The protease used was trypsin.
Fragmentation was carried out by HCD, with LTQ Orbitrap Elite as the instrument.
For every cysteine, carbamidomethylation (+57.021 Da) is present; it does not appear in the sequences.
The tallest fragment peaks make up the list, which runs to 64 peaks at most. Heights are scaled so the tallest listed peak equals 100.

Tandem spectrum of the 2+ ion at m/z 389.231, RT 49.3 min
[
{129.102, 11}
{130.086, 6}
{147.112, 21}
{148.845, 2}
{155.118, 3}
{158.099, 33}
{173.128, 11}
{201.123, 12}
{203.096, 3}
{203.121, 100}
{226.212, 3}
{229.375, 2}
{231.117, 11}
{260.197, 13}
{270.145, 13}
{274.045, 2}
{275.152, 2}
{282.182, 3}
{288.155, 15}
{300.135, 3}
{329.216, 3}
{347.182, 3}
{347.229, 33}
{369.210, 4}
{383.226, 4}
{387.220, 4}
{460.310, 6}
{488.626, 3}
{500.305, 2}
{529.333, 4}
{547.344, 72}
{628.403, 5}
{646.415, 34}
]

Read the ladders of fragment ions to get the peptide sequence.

The precursor has m/z 389.231 and charge 2+, which gives a neutral mass of 776.447 Da.

Beginning at water plus a proton (19.018), read the y ions from the C-terminus:
y1 147.112: +128.094 = K
y2 260.197: +113.085 = L/I
y3 347.229: +87.032 = S
y4 460.310: +113.081 = L/I
y5 547.344: +87.034 = S
y6 646.415: +99.071 = V
How far from the last y ion to MH+? 131.04 = M

Sequence matched: MVSISLK (theoretical mass 776.447 Da). Note that the steps do not separate L from I.

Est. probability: 99%
Fragment assignments: [(147.112, "y1"), (260.197, "y2"), (347.229, "y3"), (460.310, "y4"), (547.344, "y5"), (646.415, "y6"), (231.117, "b2"), (129.102, "y1-H2O"), (130.086, "y1-NH3"), (329.216, "y3-H2O"), (529.333, "y5-H2O"), (628.403, "y6-H2O"), (300.135, "b3-H2O"), (203.121, "a2"), (173.128, "int SI-CO"), (201.123, "int SI"), (270.145, "int SIS-H2O"), (288.155, "int SIS")]